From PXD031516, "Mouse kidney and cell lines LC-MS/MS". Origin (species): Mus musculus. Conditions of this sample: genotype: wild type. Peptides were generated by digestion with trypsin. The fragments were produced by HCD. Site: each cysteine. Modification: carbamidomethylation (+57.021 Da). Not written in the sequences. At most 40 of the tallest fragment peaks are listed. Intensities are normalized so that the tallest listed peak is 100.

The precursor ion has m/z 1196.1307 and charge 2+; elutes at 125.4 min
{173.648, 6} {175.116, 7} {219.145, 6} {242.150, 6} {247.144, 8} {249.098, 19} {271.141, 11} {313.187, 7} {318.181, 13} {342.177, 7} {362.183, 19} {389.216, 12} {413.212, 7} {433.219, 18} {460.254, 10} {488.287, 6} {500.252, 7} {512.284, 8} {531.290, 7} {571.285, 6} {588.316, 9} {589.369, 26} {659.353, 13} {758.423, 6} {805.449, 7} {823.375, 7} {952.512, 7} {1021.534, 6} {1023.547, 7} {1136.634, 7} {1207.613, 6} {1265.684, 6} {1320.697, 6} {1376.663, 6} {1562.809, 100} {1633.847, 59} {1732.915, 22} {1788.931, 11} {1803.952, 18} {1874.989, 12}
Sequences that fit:
1. FVAAQAAVAPAEELAFTDSLITR (0.99)
Modified residues: none
Elemental formula: C108H171N27O34
Precursor error: -0.6 ppm
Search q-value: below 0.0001
From protein: Geranylgeranyl transferase type-2 subunit alpha (Rabggta, Q9JHK4)
Position in protein: 151-173
Order not fixed by the main ion series: F1-V2, P10-E12, T17-D18, S19-R23
Explained peaks:
{173.648, 6}(?) {175.116, 7}(?) {219.145, 6}(?) {242.150, 6}(internal VAA) {247.144, 8}(b2) {249.098, 19}(?) {271.141, 11}(internal AAQ) {313.187, 7}(internal AAVA) {318.181, 13}(b3) {342.177, 7}(internal AAQA) {362.183, 19}(?) {389.216, 12}(b4) {413.212, 7}(?) {433.219, 18}(?) {460.254, 10}(?) {488.287, 6}(?) {500.252, 7}(b5-NH3) {512.284, 8}(?) {531.290, 7}(?) {571.285, 6}(b6-NH3) {588.316, 9}(b6) {589.369, 26}(y5) {659.353, 13}(b7) {758.423, 6}(b8) {805.449, 7}(y7) {823.375, 7}(?) {952.512, 7}(y8) {1021.534, 6}(?) {1023.547, 7}(y9) {1136.634, 7}(y10) {1207.613, 6}(?) {1265.684, 6}(y11) {1320.697, 6}(?) {1376.663, 6}(?) {1562.809, 100}(y14) {1633.847, 59}(y15) {1732.915, 22}(y16) {1788.931, 11}(?) {1803.952, 18}(y17) {1874.989, 12}(y18)